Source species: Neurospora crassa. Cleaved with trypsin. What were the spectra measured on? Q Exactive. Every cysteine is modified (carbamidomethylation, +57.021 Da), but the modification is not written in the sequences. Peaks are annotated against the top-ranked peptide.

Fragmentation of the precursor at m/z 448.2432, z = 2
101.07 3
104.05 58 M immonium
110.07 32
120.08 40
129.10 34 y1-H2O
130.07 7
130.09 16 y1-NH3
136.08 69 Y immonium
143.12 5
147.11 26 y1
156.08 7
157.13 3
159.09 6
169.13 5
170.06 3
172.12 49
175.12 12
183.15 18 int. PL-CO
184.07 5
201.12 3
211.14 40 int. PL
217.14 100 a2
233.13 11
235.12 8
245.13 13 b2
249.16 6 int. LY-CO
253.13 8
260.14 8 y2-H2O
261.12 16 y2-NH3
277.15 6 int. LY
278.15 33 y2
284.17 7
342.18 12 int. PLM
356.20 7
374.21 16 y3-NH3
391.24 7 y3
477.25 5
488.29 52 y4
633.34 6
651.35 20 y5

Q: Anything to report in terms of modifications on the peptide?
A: Nope.

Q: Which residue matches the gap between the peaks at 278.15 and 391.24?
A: A residue mass of 113.08, that of leucine or isoleucine (L/I), matches the observed gap of 113.09.

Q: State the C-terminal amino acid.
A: Lysine, symbol K.

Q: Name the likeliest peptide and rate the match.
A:
  MLYPLMK | 0.99